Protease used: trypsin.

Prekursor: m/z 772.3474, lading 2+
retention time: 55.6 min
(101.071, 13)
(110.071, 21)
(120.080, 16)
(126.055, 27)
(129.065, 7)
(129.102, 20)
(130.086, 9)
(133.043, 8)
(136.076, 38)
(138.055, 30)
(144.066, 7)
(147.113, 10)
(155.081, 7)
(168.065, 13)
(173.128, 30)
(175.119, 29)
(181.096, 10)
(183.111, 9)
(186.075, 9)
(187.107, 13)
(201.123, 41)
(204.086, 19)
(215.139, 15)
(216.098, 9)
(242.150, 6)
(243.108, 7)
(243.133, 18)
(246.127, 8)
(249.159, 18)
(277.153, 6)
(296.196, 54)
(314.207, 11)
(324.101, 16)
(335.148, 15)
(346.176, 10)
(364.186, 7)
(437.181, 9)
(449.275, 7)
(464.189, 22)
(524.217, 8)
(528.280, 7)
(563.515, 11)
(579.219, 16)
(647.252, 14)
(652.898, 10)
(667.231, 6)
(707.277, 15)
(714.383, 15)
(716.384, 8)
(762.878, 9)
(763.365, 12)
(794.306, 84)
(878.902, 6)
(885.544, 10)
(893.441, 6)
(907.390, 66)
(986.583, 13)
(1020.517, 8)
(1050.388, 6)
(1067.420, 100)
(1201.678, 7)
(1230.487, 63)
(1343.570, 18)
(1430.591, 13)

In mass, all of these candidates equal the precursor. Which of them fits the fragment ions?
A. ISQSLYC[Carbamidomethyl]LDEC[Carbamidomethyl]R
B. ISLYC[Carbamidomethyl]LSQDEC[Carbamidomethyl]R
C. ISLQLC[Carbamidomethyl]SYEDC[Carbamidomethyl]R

Best fit: B
For the b and y ions, the match counts are 7 for A, 13 for B and 8 for C.

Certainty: 99%
Explained peaks:
101.071 Imm-Q
133.043 Imm-C(cam)
136.076 Imm-Y
173.128 a(2)
175.119 y(1)
183.111 b(2)-H2O
201.123 b(2)
216.098 internal SQ
249.159 internal LY-CO
277.153 internal LY
296.196 b(3)-H2O
314.207 b(3)
324.101 internal YC[Carbamidomethyl]
335.148 y(2)
346.176 internal SLY-H2O
364.186 internal SLY
437.181 internal LYC[Carbamidomethyl]
464.189 y(3)
524.217 internal SLYC[Carbamidomethyl]
579.219 y(4)
707.277 y(5)
794.306 y(6)
907.390 y(7)
1050.388 y(8)-NH3
1067.420 y(8)
1230.487 y(9)
1343.570 y(10)
1430.591 y(11)